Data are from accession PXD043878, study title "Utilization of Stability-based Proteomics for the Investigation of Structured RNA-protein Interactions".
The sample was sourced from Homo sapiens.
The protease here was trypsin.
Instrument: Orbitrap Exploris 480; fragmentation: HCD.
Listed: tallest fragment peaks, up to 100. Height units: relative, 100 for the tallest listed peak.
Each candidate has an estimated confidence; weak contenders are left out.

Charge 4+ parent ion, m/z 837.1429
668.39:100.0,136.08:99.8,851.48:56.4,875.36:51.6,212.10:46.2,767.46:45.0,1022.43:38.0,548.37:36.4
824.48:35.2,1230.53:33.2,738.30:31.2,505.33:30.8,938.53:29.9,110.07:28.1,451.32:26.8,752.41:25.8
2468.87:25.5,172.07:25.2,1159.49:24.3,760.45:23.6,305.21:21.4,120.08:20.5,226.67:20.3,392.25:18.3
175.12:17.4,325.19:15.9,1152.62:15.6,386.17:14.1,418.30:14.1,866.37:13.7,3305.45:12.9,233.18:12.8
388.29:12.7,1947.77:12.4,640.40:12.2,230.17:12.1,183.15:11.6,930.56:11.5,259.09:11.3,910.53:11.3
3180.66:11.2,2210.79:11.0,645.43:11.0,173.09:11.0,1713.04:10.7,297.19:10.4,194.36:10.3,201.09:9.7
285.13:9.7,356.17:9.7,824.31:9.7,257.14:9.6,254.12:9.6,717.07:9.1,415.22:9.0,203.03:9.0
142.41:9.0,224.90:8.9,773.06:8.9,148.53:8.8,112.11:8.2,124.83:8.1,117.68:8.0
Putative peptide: (+304.21)-SIYVGNVDYGATAEELEAHFHGC(+45.99)GSVNR [probable, 90%]
Modified residues: a TMTpro tag on the N-terminus and methylthio (MMTS) blocking on C23; Monoisotopic mass: 3344.5515 Da; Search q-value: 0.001; Residues whose order the peaks leave open: V7-D8, Y9-E17, G22-N27
Identified fragments: b3 668.39 | immonium Y 136.08 | y8 875.36 | b4 767.46 | y9 1022.43 | b5 824.48 | y11 1230.53 | y7 738.30 | b2 505.33 | b6 938.53 | immonium H 110.07 | internal GN 172.07 | y10 1159.49 | whole tag 305.21 | immonium F 120.08 | b1 392.25 | y1 175.12 | b8 1152.62 | internal GNVD 386.17 | a3 640.40 | internal EE 259.09 | a6 910.53 | internal AT 173.09 | internal AE 201.09 | internal HF 285.13 | internal AHF 356.17 | internal HF-CO 257.14